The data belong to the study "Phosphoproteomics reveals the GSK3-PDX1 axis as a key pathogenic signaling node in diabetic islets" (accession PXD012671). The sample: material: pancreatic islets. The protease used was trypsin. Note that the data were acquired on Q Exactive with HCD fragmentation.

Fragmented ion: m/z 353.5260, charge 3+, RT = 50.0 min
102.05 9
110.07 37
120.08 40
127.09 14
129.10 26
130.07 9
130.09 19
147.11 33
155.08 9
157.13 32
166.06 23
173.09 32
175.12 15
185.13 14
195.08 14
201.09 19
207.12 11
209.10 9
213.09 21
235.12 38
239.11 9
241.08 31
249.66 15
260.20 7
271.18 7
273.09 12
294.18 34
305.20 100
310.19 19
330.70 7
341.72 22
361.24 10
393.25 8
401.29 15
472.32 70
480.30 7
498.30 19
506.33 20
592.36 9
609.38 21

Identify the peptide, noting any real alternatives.
NDFAIHTLK
Conf.: very strong
Next best: none found

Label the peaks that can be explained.
110.07 [imm H], 120.08 [imm F], 129.10 [y1-H2O+], 130.09 [y1-NH3+], 147.11 [y1+], 249.66 [y4++], 260.20 [y2+], 341.72 [y6++], 361.24 [y3+], 480.30 [y4-H2O+], 498.30 [y4+]